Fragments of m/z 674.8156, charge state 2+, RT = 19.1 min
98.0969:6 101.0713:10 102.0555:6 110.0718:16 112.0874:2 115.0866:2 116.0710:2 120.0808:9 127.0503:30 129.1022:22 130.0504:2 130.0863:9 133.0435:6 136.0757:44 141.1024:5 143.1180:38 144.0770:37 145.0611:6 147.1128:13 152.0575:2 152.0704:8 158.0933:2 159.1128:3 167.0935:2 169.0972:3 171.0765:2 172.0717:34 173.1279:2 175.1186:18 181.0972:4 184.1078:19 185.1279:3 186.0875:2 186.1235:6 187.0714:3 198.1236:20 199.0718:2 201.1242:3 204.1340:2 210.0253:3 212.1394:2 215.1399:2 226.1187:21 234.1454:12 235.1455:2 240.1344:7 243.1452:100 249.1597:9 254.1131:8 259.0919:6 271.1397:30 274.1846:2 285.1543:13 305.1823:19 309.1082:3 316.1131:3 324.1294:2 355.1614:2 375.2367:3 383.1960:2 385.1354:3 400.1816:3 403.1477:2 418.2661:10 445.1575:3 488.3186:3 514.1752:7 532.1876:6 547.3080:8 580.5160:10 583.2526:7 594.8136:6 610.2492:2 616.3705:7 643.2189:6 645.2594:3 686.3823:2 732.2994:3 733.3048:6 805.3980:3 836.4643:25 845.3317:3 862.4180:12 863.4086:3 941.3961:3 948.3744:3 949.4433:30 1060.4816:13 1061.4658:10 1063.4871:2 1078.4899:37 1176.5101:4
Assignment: (+57.02)-NVESGEEELASK
Estimated confidence: 80%
Other contenders: none of these [20%]
Peak labels: a2 = 243.1452; y10 = 1078.4899; a1 = 144.0770; b1 = 172.0717; b2 = 271.1397; internal SG-H2O = 127.0503; y9 = 949.4433; y1-H2O = 129.1022; y3 = 305.1823; y10-H2O = 1060.4816; y1 = 147.1128; y2 = 234.1454; y8 = 862.4180; y4 = 418.2661; y10-NH3 = 1061.4658; y1-NH3 = 130.0863; y5 = 547.3080; b2-NH3 = 254.1131; internal EE = 259.0919; Imm-E = 102.0555; internal SG = 145.0611; internal GEE = 316.1131; internal GE = 187.0714; b3 = 400.1816; internal GEEE = 445.1575; y7 = 805.3980; internal LA = 185.1279; internal ESGE = 403.1477

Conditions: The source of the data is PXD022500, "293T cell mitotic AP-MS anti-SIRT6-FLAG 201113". Sample species: Homo sapiens. Conditions of this sample: strain: HEK293T; material: cells; treatment: paclitaxel (mitotic arrest); time: mitosis; medium: DMEM with 10% fetal bovine serum; extract: anti-FLAG immunoprecipitation, in-gel digest. enzyme=trypsin. Fragmentation by HCD; spectra measured on Q Exactive HF.